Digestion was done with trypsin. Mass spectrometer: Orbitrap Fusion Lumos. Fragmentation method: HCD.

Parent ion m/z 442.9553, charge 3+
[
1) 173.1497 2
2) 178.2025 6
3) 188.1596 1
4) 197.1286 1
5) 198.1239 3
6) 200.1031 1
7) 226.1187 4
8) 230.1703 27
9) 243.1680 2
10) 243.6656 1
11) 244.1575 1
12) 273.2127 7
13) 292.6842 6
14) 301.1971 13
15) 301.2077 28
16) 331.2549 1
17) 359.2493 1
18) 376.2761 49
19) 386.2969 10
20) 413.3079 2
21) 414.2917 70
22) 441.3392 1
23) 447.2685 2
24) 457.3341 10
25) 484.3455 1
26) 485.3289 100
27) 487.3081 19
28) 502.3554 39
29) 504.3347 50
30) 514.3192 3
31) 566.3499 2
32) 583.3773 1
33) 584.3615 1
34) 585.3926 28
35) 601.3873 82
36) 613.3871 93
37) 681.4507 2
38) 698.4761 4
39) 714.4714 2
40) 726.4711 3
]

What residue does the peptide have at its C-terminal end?
Lysine, symbol K.

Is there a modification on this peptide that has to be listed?
Modified: yes (a TMT 6/10/11-plex tag on the N-terminus and a TMT 6/10/11-plex tag on K8).

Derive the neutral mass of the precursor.
Applying (m/z − 1.00728) × 3 yields 1325.844 Da.

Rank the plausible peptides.
[TMT6plex]-ALAQIPQK[TMT6plex], probability 99%

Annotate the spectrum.
485.3289 = b3, 613.3871 = b4, 601.3873 = y3, 414.2917 = b2, 504.3347 = y2, 376.2761 = y1, 585.3926 = a4, 301.2077 = b1, 230.1703 = intact tag, 487.3081 = y2-NH3, 301.1971 = y3 2+, 457.3341 = a3, 386.2969 = a2, 273.2127 = a1, 292.6842 = y3-NH3 2+, 226.1187 = int PQ, 698.4761 = a5, 726.4711 = b5, 198.1239 = int PQ-CO, 714.4714 = y4, 244.1575 = y2-NH3 2+, 200.1031 = int AQ, 359.2493 = y1-NH3, 583.3773 = y3-H2O, 584.3615 = y3-NH3

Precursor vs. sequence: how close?
The calculated m/z comes out at 442.9552, for an error of +0.3 ppm.

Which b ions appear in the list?
b1, b2, b3, b4 and b5.

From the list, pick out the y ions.
y1, y2, y3 and y4.

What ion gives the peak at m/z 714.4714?
It is y4 at m/z 714.4714: the last 4 residues (IPQK), charge 1+.